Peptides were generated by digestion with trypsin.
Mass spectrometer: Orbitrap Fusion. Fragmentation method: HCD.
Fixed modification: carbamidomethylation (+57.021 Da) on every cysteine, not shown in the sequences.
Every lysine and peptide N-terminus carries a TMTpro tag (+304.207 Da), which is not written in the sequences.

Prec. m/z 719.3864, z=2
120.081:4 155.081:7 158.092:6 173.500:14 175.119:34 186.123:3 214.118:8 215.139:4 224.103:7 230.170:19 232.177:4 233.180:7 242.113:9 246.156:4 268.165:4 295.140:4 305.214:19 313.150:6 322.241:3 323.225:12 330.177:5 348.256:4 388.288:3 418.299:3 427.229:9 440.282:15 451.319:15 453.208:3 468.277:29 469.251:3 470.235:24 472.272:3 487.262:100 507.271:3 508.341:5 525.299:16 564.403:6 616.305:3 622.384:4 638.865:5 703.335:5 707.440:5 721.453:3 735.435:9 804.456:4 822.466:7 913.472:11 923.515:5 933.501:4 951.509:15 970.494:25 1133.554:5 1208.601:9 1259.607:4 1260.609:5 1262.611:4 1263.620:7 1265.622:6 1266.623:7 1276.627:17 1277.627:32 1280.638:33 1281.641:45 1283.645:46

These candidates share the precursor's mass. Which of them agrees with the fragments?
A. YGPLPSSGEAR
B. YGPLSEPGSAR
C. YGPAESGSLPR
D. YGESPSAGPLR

Candidate B.

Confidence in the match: 99%
Explained peaks: y5 487.262 | y1 175.119 | b1 468.277 | y10 970.494 | y5-17 470.235 | whole tag 305.214 | b2 525.299 | a1 440.282 | b6 951.509 | y9 913.472 | internal PGS 242.113 | b4 735.435 | b5 822.466 | internal GP 155.081 | internal PGS-18 224.103 | internal PGSA 313.150 | y1-17 158.092 | a4 707.440 | y7 703.335 | a6 923.515 | b6-18 933.501 | b5-18 804.456 | internal GPL 268.165 | y2 246.156 | y6 616.305 | y5-18 469.251